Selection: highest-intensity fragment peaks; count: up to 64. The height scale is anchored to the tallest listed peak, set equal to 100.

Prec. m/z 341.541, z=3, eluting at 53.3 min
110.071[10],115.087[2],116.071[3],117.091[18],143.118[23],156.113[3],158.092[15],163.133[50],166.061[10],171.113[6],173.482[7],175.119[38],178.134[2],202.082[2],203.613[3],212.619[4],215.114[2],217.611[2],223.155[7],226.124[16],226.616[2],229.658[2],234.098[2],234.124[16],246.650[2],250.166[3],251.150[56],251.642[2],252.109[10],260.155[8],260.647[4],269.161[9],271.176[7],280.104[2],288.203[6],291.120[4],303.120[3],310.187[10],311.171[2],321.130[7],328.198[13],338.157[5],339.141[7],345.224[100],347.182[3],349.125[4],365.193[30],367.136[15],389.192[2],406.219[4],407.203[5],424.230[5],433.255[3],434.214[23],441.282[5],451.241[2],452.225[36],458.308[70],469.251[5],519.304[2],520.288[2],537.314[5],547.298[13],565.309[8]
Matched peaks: 345.22 y3+, 458.31 y4+, 251.15 b2+, 175.12 y1+, 452.23 b4+, 365.19 b3+, 143.12 internal-IG-CO, 434.21 b4-H2O+, 158.09 y1-NH3+, 328.20 y3-NH3+, 547.30 b5-H2O+, 252.11 internal-HN, 110.07 Imm-H, 565.31 b5+, 339.14 internal-HNS, 321.13 internal-HNS-H2O, 223.16 a2+, 271.18 y2-NH3+, 288.20 y2+, 171.11 internal-IG, 441.28 y4-NH3+, 537.31 a5+, 424.23 a4+, 347.18 b3-H2O+, 202.08 internal-NS, 217.61 b4-H2O++, 229.66 y4++, 226.62 b4++
Peptide call: IHNSIIGIR
P(correct): 99%
Not ruled out: none close
Matched intensity: 68%; Bond coverage: 7 of 8; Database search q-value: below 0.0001; Protein match: Glucose-1-phosphate adenylyltransferase (STA6, Q9LLL6); Neutral mass: 1021.601 Da; Residues the ladder does not order: I1-H2

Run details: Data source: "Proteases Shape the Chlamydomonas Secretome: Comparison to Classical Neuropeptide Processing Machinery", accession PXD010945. Sample from Chlamydomonas reinhardtii. Proteolysis: trypsin. MS2 spectra: HCD, acquired on Orbitrap Fusion.